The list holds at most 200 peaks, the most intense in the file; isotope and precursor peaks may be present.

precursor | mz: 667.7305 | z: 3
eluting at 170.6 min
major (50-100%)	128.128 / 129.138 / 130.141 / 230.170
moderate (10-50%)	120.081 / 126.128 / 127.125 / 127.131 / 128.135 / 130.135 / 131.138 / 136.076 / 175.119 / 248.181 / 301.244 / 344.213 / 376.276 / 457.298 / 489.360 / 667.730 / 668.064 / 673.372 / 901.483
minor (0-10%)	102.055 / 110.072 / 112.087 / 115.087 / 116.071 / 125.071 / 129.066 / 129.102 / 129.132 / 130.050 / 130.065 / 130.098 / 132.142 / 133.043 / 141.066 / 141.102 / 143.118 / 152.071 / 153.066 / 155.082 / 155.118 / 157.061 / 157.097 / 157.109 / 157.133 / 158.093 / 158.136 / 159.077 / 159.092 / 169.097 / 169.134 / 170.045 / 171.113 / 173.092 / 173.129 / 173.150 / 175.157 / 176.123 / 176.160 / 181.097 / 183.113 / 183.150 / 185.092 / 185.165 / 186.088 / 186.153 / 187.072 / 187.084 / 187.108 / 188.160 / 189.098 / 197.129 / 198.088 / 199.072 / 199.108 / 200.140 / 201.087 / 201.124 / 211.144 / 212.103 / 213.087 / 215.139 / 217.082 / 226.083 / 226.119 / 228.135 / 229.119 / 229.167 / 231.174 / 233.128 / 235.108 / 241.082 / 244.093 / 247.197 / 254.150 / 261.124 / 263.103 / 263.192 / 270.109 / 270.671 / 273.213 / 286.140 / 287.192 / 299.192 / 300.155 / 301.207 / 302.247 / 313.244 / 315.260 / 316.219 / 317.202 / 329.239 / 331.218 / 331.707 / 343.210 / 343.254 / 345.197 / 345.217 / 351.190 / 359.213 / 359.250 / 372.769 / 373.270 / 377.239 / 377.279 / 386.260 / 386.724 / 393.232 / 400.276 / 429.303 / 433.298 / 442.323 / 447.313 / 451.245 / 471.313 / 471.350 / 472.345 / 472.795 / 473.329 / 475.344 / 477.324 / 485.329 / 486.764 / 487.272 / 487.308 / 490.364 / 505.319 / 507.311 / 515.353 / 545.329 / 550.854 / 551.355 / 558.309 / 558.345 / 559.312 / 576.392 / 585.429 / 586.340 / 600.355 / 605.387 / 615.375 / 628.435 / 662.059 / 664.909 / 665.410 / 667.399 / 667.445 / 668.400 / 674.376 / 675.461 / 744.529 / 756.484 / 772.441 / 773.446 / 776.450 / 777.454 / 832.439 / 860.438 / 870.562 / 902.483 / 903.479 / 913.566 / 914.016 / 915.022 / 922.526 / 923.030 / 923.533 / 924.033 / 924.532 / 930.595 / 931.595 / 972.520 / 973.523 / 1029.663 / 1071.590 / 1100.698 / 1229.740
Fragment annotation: 230.170 -> intact tag | 130.141 -> tag reporter | 129.138 -> tag reporter | 128.128 -> tag reporter | 127.131 -> tag reporter | 128.135 -> tag reporter | 127.125 -> tag reporter | 131.138 -> tag reporter | 126.128 -> tag reporter | 175.119 -> y1 | 673.372 -> b4 | 344.213 -> b1 | 667.730 -> prec^3 | 130.135 -> tag reporter | 668.064 -> prec^3 isotope | 457.298 -> b2 | 901.483 -> b6 | 930.595 -> y6 | 372.769 -> y4^2 | 129.132 -> tag reporter | 972.520 -> b7 | 429.303 -> a2 | 231.174 -> intact tag isotope | 550.854 -> y8^2 | 772.441 -> b5 | 102.055 -> imm. E | 316.219 -> a1 | 664.909 -> y10^2 | 158.093 -> y1-NH3 | 674.376 -> b4 isotope | 558.345 -> b3 | 665.410 -> y10^2 isotope | 551.355 -> y8^2 isotope | 286.140 -> int VGE | 913.566 -> y6-NH3 | 628.435 -> y3-NH3 | 1029.663 -> y7 | 515.353 -> y2-NH3 | 668.400 -> prec^3 2nd isotope | 773.446 -> b5 isotope | 902.483 -> b6 isotope | 300.155 -> int VEA | 615.375 -> y9^2 | 228.135 -> int AVG | 1229.740 -> y9 | 373.270 -> y4^2 isotope | 973.523 -> b7 isotope | 662.059 -> prec-NH3^3 | 157.109 -> y1-H2O | 176.123 -> y1 isotope | 112.087 -> imm. R-NH3 | 1100.698 -> y8 | 132.142 -> tag reporter isotope | 744.529 -> y4 | 1071.590 -> b8 | 931.595 -> y6 isotope | 345.217 -> b1 isotope
Match: [TMT6plex]-NITDVEAVGEVLK[TMT6plex]R (0.99)
Calculated monoisotopic mass: 2000.1672 Da; Error: +1.2 ppm; Bond coverage: 10 of 13; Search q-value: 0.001; Observed mass: 2000.170 Da

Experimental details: The proteins underwent trypsin digestion. Fragment spectra were generated by HCD and measured on Q Exactive HF.